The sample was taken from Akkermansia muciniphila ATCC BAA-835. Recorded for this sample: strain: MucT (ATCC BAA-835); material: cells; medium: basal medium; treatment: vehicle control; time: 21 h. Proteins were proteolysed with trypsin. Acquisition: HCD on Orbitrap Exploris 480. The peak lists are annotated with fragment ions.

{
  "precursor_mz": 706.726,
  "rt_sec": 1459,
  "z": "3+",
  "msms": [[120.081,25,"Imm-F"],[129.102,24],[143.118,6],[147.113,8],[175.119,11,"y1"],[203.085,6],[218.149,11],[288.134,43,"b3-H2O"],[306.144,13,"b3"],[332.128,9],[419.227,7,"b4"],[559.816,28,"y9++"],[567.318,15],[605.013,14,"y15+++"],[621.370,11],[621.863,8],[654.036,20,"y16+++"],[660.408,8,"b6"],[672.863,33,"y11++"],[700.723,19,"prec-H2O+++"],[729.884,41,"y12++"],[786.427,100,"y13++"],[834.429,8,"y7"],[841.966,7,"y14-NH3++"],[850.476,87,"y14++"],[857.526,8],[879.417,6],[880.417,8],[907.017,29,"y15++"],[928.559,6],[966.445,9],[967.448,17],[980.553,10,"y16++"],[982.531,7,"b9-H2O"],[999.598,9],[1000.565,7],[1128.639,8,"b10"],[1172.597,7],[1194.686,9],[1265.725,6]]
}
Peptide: GTFIKLNPEKRPGC[Propionamide]FLAR (0.65)